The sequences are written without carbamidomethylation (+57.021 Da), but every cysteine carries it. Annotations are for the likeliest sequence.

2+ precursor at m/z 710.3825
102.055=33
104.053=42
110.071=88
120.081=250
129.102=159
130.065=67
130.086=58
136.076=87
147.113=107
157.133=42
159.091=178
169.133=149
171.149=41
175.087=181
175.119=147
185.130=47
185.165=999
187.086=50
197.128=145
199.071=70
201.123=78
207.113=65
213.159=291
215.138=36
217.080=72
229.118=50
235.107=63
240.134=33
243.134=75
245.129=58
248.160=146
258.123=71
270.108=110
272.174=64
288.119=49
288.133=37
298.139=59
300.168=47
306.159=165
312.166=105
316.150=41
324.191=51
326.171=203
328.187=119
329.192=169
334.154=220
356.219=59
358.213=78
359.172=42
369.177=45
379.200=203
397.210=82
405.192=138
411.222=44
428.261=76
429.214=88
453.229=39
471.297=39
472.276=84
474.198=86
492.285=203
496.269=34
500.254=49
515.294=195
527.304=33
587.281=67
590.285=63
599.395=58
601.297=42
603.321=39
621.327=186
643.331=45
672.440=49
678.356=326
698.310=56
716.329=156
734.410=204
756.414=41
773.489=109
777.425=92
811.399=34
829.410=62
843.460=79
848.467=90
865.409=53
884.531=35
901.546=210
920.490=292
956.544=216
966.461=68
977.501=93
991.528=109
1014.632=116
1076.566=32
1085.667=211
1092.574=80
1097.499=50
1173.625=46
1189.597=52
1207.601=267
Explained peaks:
- 147.113: y1+ +K
- 248.160: y2+ +T
- 379.200: y3+ +M
- 492.285: y4+ +I
- 621.327: y5+ +E
- 734.410: y6+ +L
- 920.490: y7+ +W
- 991.528: y8+ +A
- 496.269: y8++
- 1092.574: y9+ +T
- 1207.601: y10+ +D
- 213.159: b2+ +LV
- 328.187: b3+ +D
- 129.102: y1-H2O+
- 130.086: y1-NH3+
- 603.321: y5-H2O+
- 1189.597: y10-H2O+
- 411.222: b4-H2O+
- 185.165: a2+
- 270.108: DTA-H2O internal
- 288.119: DTA internal
- 298.139: VDT-H2O internal
- 316.150: VDT internal
- 356.219: LEI internal
- 359.172: TAW internal
- 429.214: WLE internal
- 474.198: DTAW internal
- 500.254: AWLE internal
- 102.055: immonium E
- 104.053: immonium M
- 159.091: immonium W
Candidate: LVDTAWLEIMTK
P(correct): 99%
Elemental formula: C65H106N14O19S
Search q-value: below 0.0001
From protein: Tyrosine-protein kinase BAZ1B (BAZ1B, Q9UIG0)
Location: 102-113
Taxon: Homo sapiens
Measured neutral mass: 1418.750 Da
Residues whose order the peaks leave open: L1-V2
Further peaks fit a co-eluting peptide: DLEKPFLLPVEAVYSVPGR/3 at m/z 710.40, with y1+ 175.119, b2+ 229.118, y3+ 329.192, y4+ 428.261, y5+ 515.294, y6+ 678.356, y7+ 777.425, b7+ 843.460, y8+ 848.467, b8+ 956.544, y9+ 977.501, y10+ 1076.566, y11+ 1173.625

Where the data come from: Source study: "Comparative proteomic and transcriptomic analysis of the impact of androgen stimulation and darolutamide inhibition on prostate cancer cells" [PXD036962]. Organism(s): Homo sapiens. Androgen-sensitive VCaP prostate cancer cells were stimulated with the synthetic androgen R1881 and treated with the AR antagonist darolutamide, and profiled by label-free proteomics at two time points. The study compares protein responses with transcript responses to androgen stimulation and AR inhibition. Sample conditions: strain: VCaP; material: prostate cancer cell line. Protein cleavage by trypsin. Tandem mass spectra were obtained on Q Exactive Plus by means of HCD fragmentation.